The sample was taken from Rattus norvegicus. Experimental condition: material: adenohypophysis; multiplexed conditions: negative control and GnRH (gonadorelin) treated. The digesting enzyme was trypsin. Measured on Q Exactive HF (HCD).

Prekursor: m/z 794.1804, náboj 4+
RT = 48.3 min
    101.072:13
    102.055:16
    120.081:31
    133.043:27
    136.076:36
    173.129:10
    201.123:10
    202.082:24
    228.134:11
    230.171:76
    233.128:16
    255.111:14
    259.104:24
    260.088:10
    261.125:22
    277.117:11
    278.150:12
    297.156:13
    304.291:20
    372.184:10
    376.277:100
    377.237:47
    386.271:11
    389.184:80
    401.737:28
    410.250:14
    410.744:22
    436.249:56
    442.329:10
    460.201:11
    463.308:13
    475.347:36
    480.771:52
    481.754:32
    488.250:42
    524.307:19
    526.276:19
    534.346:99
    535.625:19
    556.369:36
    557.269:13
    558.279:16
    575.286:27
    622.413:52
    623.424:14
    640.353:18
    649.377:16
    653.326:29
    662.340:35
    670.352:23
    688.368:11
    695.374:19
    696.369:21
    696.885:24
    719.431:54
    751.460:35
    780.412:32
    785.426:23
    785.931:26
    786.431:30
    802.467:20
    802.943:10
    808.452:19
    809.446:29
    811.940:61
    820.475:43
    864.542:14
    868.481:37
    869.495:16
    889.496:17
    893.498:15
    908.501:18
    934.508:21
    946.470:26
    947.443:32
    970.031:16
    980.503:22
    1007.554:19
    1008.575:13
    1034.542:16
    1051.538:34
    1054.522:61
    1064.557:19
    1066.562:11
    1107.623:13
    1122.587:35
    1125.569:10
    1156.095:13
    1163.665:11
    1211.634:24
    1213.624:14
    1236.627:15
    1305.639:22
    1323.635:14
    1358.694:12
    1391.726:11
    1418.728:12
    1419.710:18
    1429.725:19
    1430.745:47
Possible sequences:
* (+229.16)-RPPPSSVNTGGITEIMAEGGELEFVK(+229.16) (confidence 90%)
Elemental formula: C134[13C]8H231N33[15N]2O44S; Precursor error: +2.5 ppm; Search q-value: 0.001; Source protein: U6 small nuclear RNA (adenine-(43)-N(6))-methyltransferase (Mettl16, D3Z9M1); Observed mass: 3172.692 Da
Ion assignments:
376.28 y1
475.35 y2
622.41 y3
751.46 y4
864.54 y5
1107.62 y8
386.27 b1
640.35 b11^2
811.94 b14^2
868.48 b15^2
802.94 b14-18^2
102.06 immonium E
120.08 immonium F
230.17 tag ion